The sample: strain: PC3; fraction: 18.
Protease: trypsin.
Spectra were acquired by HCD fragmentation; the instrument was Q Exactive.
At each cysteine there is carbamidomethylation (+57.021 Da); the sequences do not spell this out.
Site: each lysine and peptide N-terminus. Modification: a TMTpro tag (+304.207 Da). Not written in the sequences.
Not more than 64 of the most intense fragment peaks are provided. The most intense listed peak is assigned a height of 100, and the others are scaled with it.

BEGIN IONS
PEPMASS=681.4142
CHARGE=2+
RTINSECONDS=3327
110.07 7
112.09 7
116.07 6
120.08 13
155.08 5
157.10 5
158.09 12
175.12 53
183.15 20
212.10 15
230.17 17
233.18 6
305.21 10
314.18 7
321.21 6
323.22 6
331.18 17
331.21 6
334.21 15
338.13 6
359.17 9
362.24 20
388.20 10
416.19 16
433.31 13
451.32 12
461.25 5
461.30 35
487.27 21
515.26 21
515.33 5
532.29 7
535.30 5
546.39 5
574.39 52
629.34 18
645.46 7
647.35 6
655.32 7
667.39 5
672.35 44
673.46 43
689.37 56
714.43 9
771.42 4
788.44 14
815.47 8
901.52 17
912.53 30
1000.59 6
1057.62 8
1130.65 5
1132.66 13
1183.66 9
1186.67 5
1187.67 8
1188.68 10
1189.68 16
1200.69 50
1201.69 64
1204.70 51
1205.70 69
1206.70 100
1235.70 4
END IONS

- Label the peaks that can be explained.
  - 175.12: y1
- 331.21: y3
- 535.30: y5
- 689.37: y7
- 788.44: y8
- 901.52: y9
- 1000.59: y10
- 362.24: b1
- 461.30: b2
- 574.39: b3
- 673.46: b4
- 158.09: y1-NH3
- 314.18: y3-NH3
- 461.25: y4-NH3
- 672.35: y7-NH3
- 771.42: y8-NH3
- 433.31: a2
- 546.39: a3
- 645.46: a4
- 212.10: int. PGG
- 359.17: int. PGGF
- 416.19: int. PGGFG
- 515.26: int. PGGFGV
- 112.09: R-NH3 immonium
- 120.08: F immonium
- 305.21: whole tag

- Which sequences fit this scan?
  GVLVPGGFGVR (prob. 99%)

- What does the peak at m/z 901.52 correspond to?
  You are looking at y9 at m/z 901.52, which corresponds to the last 9 residues (LVPGGFGVR), charge 1+.

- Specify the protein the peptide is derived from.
  CTP synthase 1 (CTPS1, P17812), residues 366 to 376.

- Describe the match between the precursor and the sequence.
  The theoretical m/z is 681.4149, which gives an error of -1.0 ppm.

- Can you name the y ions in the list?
  y1, y3, y5, y7, y8, y9 and y10.